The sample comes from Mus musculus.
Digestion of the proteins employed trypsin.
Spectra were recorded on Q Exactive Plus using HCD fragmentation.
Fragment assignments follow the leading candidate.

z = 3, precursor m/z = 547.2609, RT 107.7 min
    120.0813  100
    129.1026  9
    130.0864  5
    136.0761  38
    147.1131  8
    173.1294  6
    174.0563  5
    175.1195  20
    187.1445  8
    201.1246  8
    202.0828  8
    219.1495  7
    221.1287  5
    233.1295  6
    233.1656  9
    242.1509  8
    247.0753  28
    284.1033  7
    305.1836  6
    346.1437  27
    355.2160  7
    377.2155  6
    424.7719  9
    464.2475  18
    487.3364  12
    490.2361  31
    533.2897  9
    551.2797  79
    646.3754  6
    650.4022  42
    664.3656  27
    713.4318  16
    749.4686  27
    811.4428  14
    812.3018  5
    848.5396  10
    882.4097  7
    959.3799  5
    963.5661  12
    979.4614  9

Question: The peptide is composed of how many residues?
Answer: It has 14 residues.

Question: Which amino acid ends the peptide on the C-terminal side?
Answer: R, that is, arginine.

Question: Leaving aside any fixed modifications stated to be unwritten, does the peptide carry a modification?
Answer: No, none to report.

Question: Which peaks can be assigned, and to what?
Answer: y1 at 175.1195, y3 at 377.2155, y4 at 464.2475, y5 at 551.2797, y6 at 664.3656, b2 at 202.0828, b8-NH3 at 959.3799, internal IS-CO at 173.1294, internal IS at 201.1246, immonium F at 120.0813, immonium Y at 136.0761

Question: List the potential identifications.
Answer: SNTDTFYFISSTTR (prob. 99%)